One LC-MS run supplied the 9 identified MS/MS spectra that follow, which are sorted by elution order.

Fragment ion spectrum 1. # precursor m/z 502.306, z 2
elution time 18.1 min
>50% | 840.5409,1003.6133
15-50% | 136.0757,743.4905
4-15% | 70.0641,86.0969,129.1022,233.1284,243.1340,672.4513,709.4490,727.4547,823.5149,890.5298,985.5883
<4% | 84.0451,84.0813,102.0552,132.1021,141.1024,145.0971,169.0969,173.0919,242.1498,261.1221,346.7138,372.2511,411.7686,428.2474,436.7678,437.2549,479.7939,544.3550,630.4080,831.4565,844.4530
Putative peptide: YPAKRKQL
Probability correct: 99%
Intensity explained: 61% | Protein: Tudor domain-containing protein 7 (TDRD7, Q8NHU6) | Protein's organism: Homo sapiens
Peaks accounted for: {"immonium P": 70.0641, "immonium Q-NH3": 84.0451, "immonium K-NH3": 84.0813, "immonium L/I": 86.0969, "y1": 132.1021, "immonium Y": 136.0757, "internal PA-CO": 141.1024, "internal PA": 169.0969, "a2": 233.1284, "y2-H2O": 242.1498, "y2-NH3": 243.1340, "b2": 261.1221, "y6++": 372.2511, "b7-NH3++": 428.2474, "y4": 544.3550, "y5": 672.4513, "internal PAKRKQ": 709.4490, "y6": 743.4905, "y7-NH3": 823.5149, "y7": 840.5409}

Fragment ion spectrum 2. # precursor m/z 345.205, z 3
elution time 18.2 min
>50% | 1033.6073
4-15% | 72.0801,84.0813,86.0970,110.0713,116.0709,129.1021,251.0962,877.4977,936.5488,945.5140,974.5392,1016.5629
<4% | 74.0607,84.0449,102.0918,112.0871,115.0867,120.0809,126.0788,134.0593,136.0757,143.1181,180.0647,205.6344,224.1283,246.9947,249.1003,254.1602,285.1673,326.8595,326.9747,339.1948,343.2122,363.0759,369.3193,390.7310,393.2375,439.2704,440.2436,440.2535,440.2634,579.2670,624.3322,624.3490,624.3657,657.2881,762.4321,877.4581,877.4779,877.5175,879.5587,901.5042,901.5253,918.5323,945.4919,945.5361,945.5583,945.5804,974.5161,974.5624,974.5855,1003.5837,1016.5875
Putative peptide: RPRPSPARP
Probability correct: 90%
Intensity explained: 46% | Protein: La-related protein 1 (LARP1, Q6PKG0) | Protein's organism: Homo sapiens
Peaks accounted for: {"immonium R-NH3": 112.0871, "y1": 116.0709, "b3++": 205.6344, "b2": 254.1602, "y3": 343.2122, "y7++": 390.7310, "b3-NH3": 393.2375, "y4": 440.2634, "y6": 624.3490, "b7": 762.4321, "y8": 877.4977, "b8-NH3": 901.5042, "b8": 918.5323, "p": 1033.6073}

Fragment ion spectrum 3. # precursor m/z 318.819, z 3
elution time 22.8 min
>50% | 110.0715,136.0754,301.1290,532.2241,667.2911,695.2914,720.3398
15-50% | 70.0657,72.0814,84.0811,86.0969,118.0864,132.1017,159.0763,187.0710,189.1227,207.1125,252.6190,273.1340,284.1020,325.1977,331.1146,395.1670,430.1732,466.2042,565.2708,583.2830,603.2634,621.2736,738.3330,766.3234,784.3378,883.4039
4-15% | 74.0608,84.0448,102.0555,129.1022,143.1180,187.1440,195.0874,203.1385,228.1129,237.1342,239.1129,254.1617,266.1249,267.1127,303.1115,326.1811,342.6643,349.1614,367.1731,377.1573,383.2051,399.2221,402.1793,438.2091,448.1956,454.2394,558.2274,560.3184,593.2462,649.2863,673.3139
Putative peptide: AYHEAGHAV
Probability correct: 85%
Other contenders: YHEAGHAVA 15%
More than one peptide fits the precursor and some of the fragments.
Intensity explained: 40% | Protein: Mitochondrial inner membrane m-AAA protease component AFG3L2 (AFG3L2, Q9Y4W6) | Protein's organism: Homo sapiens
Peaks accounted for for the leading candidate: {"immonium V": 72.0814, "immonium E-H2O": 84.0448, "immonium E": 102.0555, "immonium H": 110.0715, "y1": 118.0864, "immonium Y": 136.0754, "y2": 189.1227, "a2": 207.1125, "internal AGH": 266.1249, "y3": 326.1811, "y4": 383.2051, "internal HEAG": 395.1670, "internal YHE": 430.1732, "y5": 454.2394, "y6-H2O": 565.2708, "y6": 583.2830, "y7": 720.3398, "a7": 738.3330, "b7": 766.3234, "y8": 883.4039}

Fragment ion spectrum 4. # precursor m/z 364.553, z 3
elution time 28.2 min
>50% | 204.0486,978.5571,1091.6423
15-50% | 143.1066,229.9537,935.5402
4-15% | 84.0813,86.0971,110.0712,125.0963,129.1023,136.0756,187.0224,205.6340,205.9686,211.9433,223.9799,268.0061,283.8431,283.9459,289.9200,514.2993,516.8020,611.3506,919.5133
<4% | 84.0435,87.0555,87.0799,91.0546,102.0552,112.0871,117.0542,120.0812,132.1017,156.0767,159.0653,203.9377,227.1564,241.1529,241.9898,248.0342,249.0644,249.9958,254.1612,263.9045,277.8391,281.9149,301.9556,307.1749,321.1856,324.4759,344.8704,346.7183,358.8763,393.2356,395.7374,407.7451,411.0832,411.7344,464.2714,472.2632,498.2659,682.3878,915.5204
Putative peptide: RPRAPRPLE
Probability correct: 90%
Intensity explained: 30% | Protein: Protein CIMAP1D (CIMAP1D, Q3SX64) | Protein's organism: Homo sapiens
Peaks accounted for: {"immonium E-H2O": 84.0435, "immonium L/I": 86.0971, "immonium E": 102.0552, "immonium R-NH3": 112.0871, "b3++": 205.6340, "b4++": 241.1529, "b2": 254.1612, "p-NH3+++": 358.8763, "b3-NH3": 393.2356, "b7-NH3++": 407.7451, "b4-NH3": 464.2714, "y4": 514.2993, "y5": 611.3506, "y6": 682.3878, "y8": 935.5402, "p": 1091.6423}

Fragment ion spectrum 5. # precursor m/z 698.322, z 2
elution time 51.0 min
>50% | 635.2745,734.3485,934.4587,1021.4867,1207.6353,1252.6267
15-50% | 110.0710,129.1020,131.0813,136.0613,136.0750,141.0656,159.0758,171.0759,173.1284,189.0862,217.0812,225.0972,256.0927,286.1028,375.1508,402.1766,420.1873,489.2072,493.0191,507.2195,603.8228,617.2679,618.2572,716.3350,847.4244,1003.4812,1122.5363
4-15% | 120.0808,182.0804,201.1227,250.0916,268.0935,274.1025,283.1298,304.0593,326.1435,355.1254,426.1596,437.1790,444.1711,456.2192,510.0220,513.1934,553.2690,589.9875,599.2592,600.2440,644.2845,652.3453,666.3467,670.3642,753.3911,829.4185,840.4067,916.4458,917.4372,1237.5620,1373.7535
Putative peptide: ASDTSSLVQSHTY
Probability correct: 99%
Intensity explained: 70% | Protein: Receptor-type tyrosine-protein phosphatase mu (PTPRM, P28827) | Protein's organism: Homo sapiens
Peaks accounted for: {"immonium H": 110.0710, "a2": 131.0813, "immonium Y": 136.0750, "b2-H2O": 141.0656, "b2": 159.0758, "internal TS-H2O": 171.0759, "internal SL-CO": 173.1284, "y1": 182.0804, "internal TS": 189.0862, "internal SL": 201.1227, "internal DT": 217.0812, "internal SH": 225.0972, "b3-H2O": 256.0927, "b3": 274.1025, "y2": 283.1298, "internal SHT": 326.1435, "b4": 375.1508, "y3-H2O": 402.1766, "y3": 420.1873, "b5-H2O": 444.1711, "y4-H2O": 489.2072, "y4": 507.2195, "y10-NH3++": 553.2690, "y5-H2O": 617.2679, "y5-NH3": 618.2572, "y5": 635.2745, "b7-H2O": 644.2845, "y6-H2O": 716.3350, "y6": 734.3485, "y7-H2O": 829.4185, "y7": 847.4244, "y8-H2O": 916.4458, "y8-NH3": 917.4372, "y8": 934.4587, "y9-H2O": 1003.4812, "y9": 1021.4867, "y10": 1122.5363, "y11": 1237.5620}

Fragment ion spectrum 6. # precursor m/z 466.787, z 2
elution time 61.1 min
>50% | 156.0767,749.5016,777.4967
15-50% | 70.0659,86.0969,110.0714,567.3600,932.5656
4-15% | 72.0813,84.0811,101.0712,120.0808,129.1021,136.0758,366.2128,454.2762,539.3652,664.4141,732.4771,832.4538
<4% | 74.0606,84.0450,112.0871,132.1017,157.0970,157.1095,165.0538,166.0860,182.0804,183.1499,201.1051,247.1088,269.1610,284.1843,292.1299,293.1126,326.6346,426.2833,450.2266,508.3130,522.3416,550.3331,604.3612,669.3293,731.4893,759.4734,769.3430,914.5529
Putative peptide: RPSLLPLH
Probability correct: 99%
Intensity explained: 81% | Protein: Peptidyl-prolyl cis-trans isomerase FKBP11 (FKBP11, Q9NYL4) | Protein's organism: Homo sapiens
Peaks accounted for: {"immonium P": 70.0659, "immonium L/I": 86.0969, "immonium H": 110.0714, "immonium R-NH3": 112.0871, "y1": 156.0767, "y2": 269.1610, "b5++": 284.1843, "y3": 366.2128, "a4": 426.2833, "b4": 454.2762, "internal PSLLP": 508.3130, "a5": 539.3652, "b5-NH3": 550.3331, "b5": 567.3600, "b6": 664.4141, "a7": 749.5016, "b7": 777.4967, "p": 932.5656}

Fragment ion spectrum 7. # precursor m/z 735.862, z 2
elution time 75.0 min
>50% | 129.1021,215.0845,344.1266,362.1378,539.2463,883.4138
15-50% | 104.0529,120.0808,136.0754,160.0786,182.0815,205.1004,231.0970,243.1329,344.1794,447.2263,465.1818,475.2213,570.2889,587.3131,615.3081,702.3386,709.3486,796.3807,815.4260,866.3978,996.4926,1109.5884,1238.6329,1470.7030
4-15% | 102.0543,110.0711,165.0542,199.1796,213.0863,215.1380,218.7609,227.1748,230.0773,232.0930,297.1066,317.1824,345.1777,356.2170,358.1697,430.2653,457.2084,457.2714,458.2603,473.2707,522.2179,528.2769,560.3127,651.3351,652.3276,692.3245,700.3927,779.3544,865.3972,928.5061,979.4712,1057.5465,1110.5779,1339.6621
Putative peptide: MTELLSSGLKNDY
Probability correct: 99%
Intensity explained: 73% | Protein: Muskelin (MKLN1, Q9UL63) | Protein's organism: Homo sapiens
Peaks accounted for: {"immonium E": 102.0543, "immonium M": 104.0529, "immonium Y": 136.0754, "y1": 182.0815, "internal LL-CO": 199.1796, "a2": 205.1004, "internal TE-H2O": 213.0863, "b2-H2O": 215.0845, "internal EL-CO": 215.1380, "internal LL": 227.1748, "internal ND": 230.0773, "internal TE": 231.0970, "internal SSG": 232.0930, "internal EL": 243.1329, "y2": 297.1066, "b3-H2O": 344.1266, "internal TEL": 344.1794, "internal LSSG": 345.1777, "internal ELL": 356.2170, "internal KND": 358.1697, "b3": 362.1378, "a4": 447.2263, "b4-H2O": 457.2084, "b4": 475.2213, "y4-NH3": 522.2179, "y4": 539.2463, "b5-H2O": 570.2889, "y5": 652.3276, "y6-NH3": 692.3245, "y6": 709.3486, "y7-NH3": 779.3544, "y7": 796.3807, "y8-H2O": 865.3972, "y8-NH3": 866.3978, "y8": 883.4138, "y9-NH3": 979.4712, "y9": 996.4926, "y10": 1109.5884, "y11": 1238.6329, "y12": 1339.6621, "p": 1470.7030}

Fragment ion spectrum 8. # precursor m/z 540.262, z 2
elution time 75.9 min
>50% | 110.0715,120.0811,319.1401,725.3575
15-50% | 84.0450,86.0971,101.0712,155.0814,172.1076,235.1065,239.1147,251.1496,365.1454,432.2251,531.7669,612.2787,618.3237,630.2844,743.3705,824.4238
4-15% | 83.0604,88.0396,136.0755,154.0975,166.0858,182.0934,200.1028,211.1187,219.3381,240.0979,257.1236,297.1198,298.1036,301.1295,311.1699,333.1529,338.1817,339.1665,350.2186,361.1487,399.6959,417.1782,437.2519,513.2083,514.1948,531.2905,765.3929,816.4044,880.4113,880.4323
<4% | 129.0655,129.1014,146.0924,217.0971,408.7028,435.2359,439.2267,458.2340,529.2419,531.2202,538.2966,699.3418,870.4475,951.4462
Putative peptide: QADFSVLHY
Probability correct: 99%
Intensity explained: 62% | Protein: Myosin-14 (MYH14, Q7Z406) | Protein's organism: Homo sapiens
Peaks accounted for: {"immonium Q-NH3": 84.0450, "immonium L/I": 86.0971, "immonium D": 88.0396, "a1": 101.0712, "immonium H": 110.0715, "immonium F": 120.0811, "immonium Y": 136.0755, "a2": 172.1076, "b2-H2O": 182.0934, "b2": 200.1028, "internal FS-H2O": 217.0971, "internal FS": 235.1065, "internal LH": 251.1496, "b3-H2O": 297.1198, "b3-NH3": 298.1036, "y2-H2O": 301.1295, "y2": 319.1401, "internal VLH": 350.2186, "y3": 432.2251, "internal SVLH": 437.2519, "b5-H2O": 531.2202, "y4": 531.2905, "y5": 618.3237, "b6-H2O": 630.2844, "b7-H2O": 743.3705, "y6": 765.3929, "y7": 880.4113, "b8-H2O": 880.4323, "y8": 951.4462}

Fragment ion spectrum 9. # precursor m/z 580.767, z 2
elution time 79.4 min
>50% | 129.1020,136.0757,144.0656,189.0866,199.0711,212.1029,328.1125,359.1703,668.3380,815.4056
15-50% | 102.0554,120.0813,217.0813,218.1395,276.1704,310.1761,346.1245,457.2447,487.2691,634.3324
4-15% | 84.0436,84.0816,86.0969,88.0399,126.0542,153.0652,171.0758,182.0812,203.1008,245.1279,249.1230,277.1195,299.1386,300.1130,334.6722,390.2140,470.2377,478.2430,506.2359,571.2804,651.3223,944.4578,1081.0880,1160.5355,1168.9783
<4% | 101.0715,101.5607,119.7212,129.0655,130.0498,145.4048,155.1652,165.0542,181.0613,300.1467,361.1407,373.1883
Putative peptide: DTEFPNFKY
Probability correct: 99%
Intensity explained: 76% | Protein: Replication protein A 70 kDa DNA-binding subunit (RPA1, P27694) | Protein's organism: Homo sapiens
Peaks accounted for: {"immonium E-H2O": 84.0436, "immonium K-NH3": 84.0816, "a1": 88.0399, "immonium E": 102.0554, "immonium F": 120.0813, "immonium Y": 136.0757, "y1": 182.0812, "a2": 189.0866, "b2-H2O": 199.0711, "internal PN": 212.1029, "b2": 217.0813, "internal FP": 245.1279, "internal EF-CO": 249.1230, "internal FK": 276.1704, "internal EF": 277.1195, "y2": 310.1761, "b3-H2O": 328.1125, "y5++": 334.6722, "b3": 346.1245, "internal FPN": 359.1703, "internal NFK": 390.2140, "y3": 457.2447, "internal PNFK": 487.2691, "internal FPNF": 506.2359, "y4": 571.2804, "y5": 668.3380, "y6": 815.4056, "y7": 944.4578}

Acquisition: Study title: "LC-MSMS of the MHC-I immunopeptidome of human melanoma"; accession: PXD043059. Biological source: Homo sapiens. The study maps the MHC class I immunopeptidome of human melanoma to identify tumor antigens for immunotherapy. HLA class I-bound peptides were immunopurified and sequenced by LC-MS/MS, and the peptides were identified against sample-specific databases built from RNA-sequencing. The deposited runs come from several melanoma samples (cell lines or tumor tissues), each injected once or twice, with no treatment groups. Conditions of this sample: extract: MHC class I immunoprecipitated peptides. The samples were not digested with a protease. The experiment used orbitrap as its mass spectrometer.